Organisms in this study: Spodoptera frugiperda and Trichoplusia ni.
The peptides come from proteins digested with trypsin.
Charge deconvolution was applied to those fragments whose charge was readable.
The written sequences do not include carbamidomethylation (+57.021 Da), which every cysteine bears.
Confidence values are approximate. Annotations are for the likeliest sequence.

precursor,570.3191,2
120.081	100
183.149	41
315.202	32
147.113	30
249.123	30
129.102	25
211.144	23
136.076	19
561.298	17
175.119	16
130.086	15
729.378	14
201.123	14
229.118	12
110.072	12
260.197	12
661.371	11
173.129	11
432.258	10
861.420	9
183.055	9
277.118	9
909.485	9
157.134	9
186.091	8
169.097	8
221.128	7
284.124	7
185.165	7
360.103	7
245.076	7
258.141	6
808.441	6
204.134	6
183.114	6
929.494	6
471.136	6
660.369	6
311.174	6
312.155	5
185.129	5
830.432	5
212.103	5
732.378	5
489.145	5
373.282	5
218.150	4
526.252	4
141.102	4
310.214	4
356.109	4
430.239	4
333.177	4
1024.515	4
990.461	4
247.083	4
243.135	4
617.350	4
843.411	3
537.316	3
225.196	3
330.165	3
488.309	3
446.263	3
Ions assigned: y(1) +K = 147.113, y(2) +G = 204.134, y(3) +E = 333.177, y(4) +L = 446.263, y(7) +PAD = 729.378, y(8) +T = 830.432, y(9) +V = 929.494, b(2) +PI = 211.144, b(3) +V = 310.214, y(1)-H2O = 129.102, y(1)-NH3 = 130.086, a(2) = 183.149, PAD internal = 284.124, PADLE internal = 526.252
Rank 1: PIVTPADLEGK
Est. probability: 99%
Chemical formula: C51H86N12O17; Precursor error: +0.2 ppm; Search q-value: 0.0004; Measured neutral mass: 1138.624 Da; Residues whose order the peaks leave open: P1-I2, P5-D7